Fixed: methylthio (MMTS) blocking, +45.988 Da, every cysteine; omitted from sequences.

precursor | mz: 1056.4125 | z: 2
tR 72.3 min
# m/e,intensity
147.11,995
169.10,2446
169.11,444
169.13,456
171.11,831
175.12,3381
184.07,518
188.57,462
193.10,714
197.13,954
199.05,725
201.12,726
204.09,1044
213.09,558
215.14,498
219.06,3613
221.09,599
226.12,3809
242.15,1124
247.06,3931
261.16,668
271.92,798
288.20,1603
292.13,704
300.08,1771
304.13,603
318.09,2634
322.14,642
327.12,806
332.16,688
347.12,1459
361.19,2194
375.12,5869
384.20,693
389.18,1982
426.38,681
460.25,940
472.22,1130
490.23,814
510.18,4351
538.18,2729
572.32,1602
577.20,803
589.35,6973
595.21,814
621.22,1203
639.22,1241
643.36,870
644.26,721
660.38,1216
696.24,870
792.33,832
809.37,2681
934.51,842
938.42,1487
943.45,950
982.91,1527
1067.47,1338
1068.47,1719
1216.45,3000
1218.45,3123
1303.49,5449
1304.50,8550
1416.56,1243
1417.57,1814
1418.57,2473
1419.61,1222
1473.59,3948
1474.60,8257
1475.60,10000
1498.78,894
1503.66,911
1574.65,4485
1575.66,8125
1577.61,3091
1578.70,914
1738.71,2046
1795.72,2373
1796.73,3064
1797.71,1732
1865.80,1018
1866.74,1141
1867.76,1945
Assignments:
1304.50  y11 iso1
1575.66  y14 iso1
589.35  y5
375.12  b4
1303.49  y11
1574.65  y14
510.18  a5
1473.59  y13
247.06  b2
226.12  int(PAG)
219.06  a2
175.12  y1
1216.45  y10
538.18  b5
809.37  y7
318.09  b3
1418.57  y12 iso2
389.18  int(PAGY)
1417.57  y12 iso1
300.08  b3-H2O
1068.47  y9 iso1
288.20  y2
572.32  y5-NH3
938.42  y8
347.12  a4
1067.47  y9
1416.56  y12
639.22  b6
660.38  y6
621.22  b6-H2O
1865.80  y17
696.24  b7
643.36  y6-NH3
490.23  int(PAGYT)
292.13  int(AGY)
322.14  int(GYT)
304.13  int(GYT-H2O)
Peptide: CPAGYTGLSCEECAPGFIR
Confidence in the match: high, 99%
Modifications: only the fixed ones | Error: -0.4 ppm | Share of listed intensity explained: 59% | Cleavages seen: 15 of 18 | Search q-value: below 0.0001 | Protein: Basement membrane-specific heparan sulfate proteoglycan core protein (LOC103509453, A0A3Q0ITJ2) | Residues: 493-511

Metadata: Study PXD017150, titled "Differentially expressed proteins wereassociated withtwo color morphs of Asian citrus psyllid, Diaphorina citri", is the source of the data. Sample source (organism): Diaphorina citri. Protease used: trypsin. For these measurements the instrument was Q Exactive.